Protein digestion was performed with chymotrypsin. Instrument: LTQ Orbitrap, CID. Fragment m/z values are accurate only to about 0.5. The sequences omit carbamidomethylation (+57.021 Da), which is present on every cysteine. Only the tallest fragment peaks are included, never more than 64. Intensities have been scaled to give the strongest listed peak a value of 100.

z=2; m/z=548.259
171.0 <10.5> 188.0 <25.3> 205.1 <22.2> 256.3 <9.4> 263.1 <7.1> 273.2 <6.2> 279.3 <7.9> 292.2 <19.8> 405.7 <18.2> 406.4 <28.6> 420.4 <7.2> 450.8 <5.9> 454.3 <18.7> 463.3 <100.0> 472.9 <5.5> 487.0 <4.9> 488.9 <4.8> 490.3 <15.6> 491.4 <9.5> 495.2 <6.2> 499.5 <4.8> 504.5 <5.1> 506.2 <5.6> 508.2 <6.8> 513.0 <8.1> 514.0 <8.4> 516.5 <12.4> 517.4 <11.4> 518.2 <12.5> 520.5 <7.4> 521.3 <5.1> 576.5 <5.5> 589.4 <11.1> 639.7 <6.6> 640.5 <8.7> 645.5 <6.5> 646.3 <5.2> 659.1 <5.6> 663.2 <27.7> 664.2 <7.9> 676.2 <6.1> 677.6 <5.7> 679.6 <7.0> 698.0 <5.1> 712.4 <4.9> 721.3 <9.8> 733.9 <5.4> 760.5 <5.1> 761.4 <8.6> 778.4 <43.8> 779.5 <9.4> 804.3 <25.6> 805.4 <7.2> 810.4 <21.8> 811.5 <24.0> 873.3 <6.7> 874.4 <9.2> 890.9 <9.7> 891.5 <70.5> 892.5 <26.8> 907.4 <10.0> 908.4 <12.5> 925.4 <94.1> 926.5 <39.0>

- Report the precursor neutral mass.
  The value is 1094.503 Da, the product of (m/z − 1.00728) and 2.

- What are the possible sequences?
  AVFDENKSW, near certain, 99%

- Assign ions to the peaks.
  171.0  b2
205.1  y1
292.2  y2
420.4  y3
463.3  y7²⁺
513.0  y8²⁺
659.1  b6-NH3
663.2  y5
664.2  y5 iso1
676.2  b6
761.4  y6-NH3
778.4  y6
779.5  y6 iso1
804.3  b7
805.4  b7 iso1
873.3  b8-H2O
874.4  b8-NH3
891.5  b8
892.5  b8 iso1
907.4  y7-H2O
908.4  y7-NH3
925.4  y7
926.5  y7 iso1

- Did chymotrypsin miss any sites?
  1, after F3.

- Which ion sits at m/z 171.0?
  At m/z 171.0 the ion is b2, which denotes the first 2 residues (AV), charge 1+.

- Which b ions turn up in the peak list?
  b2, b6, b7 and b8.